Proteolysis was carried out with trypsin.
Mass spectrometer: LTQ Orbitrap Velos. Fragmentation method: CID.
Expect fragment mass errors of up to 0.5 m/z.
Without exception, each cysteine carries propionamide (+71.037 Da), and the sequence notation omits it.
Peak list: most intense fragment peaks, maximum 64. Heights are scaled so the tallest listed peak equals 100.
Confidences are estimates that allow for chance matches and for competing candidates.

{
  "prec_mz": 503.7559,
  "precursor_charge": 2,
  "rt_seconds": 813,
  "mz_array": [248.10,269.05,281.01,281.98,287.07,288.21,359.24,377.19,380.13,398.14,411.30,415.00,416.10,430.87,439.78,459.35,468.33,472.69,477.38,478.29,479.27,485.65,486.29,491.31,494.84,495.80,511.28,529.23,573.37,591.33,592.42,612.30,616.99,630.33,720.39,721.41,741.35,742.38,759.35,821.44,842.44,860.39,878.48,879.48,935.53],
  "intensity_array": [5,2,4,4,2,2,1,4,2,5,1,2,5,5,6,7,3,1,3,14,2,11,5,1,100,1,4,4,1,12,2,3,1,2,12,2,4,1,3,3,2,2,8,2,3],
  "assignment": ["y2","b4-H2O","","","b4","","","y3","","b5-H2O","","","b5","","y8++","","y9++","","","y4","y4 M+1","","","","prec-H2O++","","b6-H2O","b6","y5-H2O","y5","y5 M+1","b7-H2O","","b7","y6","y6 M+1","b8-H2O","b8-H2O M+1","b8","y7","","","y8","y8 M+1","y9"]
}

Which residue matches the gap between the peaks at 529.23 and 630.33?
Observed 101.10, residue mass 101.05, matched to threonine (T).

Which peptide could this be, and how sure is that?
* AGGTELTETK: 99%

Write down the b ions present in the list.
b4, b5, b6, b7 and b8.

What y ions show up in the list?
y2, y3, y4, y5, y6, y7, y8 and y9.

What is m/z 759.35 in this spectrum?
m/z 759.35 is labelled b8, which refers to the first 8 residues (AGGTELTE), charge 1+.